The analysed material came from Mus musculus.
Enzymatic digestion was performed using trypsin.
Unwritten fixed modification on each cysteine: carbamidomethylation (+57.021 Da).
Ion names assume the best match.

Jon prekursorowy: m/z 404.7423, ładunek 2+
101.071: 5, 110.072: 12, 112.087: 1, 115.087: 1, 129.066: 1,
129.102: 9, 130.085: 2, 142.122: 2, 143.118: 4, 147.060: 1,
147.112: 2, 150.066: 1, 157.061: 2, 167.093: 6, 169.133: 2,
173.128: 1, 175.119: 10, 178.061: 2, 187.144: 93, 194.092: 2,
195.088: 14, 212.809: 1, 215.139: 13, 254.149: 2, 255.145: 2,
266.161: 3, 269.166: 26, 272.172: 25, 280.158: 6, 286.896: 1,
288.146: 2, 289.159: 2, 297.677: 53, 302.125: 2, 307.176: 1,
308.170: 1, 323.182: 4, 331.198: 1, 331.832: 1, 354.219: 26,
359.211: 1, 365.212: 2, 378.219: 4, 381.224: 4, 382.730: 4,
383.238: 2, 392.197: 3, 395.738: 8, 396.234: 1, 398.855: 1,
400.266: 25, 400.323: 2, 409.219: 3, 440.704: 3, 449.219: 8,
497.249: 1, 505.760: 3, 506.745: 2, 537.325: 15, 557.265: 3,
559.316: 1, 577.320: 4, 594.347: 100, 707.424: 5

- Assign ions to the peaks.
  110.072 → imm H
112.087 → imm R-NH3
167.093 → internal GH-CO
175.119 → y1
187.144 → a2
195.088 → internal GH
215.139 → b2
254.149 → b3-H2O
255.145 → y2-NH3
266.161 → internal HK
272.172 → y2
297.677 → y5 2+
308.170 → internal LGH
323.182 → internal GHK
354.219 → y6 2+
381.224 → a4
383.238 → y3-NH3
395.738 → precursor-H2O 2+
400.266 → y3
409.219 → b4
577.320 → y5-NH3
594.347 → y5
707.424 → y6

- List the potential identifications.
  TLGHKPR
ID confidence: firm, 98%

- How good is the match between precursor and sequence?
  We calculate m/z 404.7430, so the error is -1.8 ppm.

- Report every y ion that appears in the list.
  y1, y2, y3, y5 and y6.

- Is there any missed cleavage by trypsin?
  No missed sites.

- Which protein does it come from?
  Dolichyl-diphosphooligosaccharide--protein glycosyltransferase subunit STT3B (Stt3b, Q3TDQ1), residues 777 to 783.